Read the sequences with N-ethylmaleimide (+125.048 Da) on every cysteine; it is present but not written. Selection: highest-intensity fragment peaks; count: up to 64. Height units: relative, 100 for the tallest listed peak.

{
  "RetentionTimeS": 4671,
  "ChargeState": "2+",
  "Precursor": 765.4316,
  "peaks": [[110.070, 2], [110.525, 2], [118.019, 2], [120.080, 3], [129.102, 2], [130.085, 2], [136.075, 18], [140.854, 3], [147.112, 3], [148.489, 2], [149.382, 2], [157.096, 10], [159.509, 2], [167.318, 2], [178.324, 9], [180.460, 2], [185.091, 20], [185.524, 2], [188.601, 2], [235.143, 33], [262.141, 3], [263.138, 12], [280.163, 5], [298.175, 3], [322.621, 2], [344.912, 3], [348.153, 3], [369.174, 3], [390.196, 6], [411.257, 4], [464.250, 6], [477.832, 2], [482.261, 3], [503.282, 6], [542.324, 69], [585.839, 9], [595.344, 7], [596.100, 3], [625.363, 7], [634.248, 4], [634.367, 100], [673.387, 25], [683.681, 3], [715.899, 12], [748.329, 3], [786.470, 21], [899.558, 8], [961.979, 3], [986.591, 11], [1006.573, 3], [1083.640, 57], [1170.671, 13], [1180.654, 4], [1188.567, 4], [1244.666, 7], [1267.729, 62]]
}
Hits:
1. VYPSPSIIGIIQDK (confidence 99%)
PTMs: none; Error: -0.9 ppm; Share of listed intensity explained: 87%; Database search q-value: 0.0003; Neutral mass: 1528.849 Da; Order not shown by the fragments: G9-I10
Explained peaks:
- 129.102: y(1)-H2O+
- 130.085: y(1)-NH3+
- 136.075: immonium Y
- 147.112: y(1)+
- 157.096: internal PS-CO
- 185.091: internal PS
- 235.143: a(2)+
- 262.141: y(2)+
- 263.138: b(2)+
- 280.163: internal PSI-H2O
- 298.175: internal PSI
- 348.153: internal YPS
- 369.174: internal PSPS
- 390.196: y(3)+
- 411.257: internal PSII
- 482.261: internal PSPSI
- 503.282: y(4)+
- 542.324: y(10)++
- 585.839: y(11)++
- 595.344: internal PSPSII
- 625.363: y(12)-H2O++
- 634.367: y(12)++
- 673.387: y(6)+
- 715.899: y(13)++
- 786.470: y(7)+
- 899.558: y(8)+
- 986.591: y(9)+
- 1083.640: y(10)+
- 1170.671: y(11)+
- 1267.729: y(12)+

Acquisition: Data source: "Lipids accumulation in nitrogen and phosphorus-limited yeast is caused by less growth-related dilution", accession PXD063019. The study covers Yarrowia lipolytica and Rhodotorula toruloides. Sample details: strain: IFO0880; material: cells; method: label-free data-dependent acquisition, Orbitrap Fusion Lumos. The proteins underwent trypsin digestion. Precursors were fragmented using HCD.